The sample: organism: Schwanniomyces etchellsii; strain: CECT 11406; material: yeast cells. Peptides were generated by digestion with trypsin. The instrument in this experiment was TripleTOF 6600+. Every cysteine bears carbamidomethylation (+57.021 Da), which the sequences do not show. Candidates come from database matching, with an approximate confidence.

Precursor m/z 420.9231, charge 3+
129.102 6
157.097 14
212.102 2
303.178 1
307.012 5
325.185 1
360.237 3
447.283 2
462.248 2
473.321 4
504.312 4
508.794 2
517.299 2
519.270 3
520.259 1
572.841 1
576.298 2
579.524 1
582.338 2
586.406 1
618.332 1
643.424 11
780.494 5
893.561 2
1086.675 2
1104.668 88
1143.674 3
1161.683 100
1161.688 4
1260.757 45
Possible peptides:
1. VGPNLHGLIGRK 99%
Mods: none; Error: +1.0 ppm; Matched intensity: 92%; Backbone bonds with an ion: 9 of 11; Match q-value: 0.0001; Order not shown by the fragments: G10-K12
Marked peaks: y_11 (1161.683) | y_10 (1104.668) | p (1260.757) | b_2 (157.097) | y_6 (643.424) | a_2 (129.102) | y_7 (780.494) | y_4 (473.321) | y_9²⁺ (504.312) | y_3 (360.237) | PNLHG internal (519.270) | y_8 (893.561) | PN internal (212.102) | y_8²⁺ (447.283) | PNLH internal (462.248) | y_5 (586.406) | b_6 (618.332) | y_11-NH3²⁺ (572.841)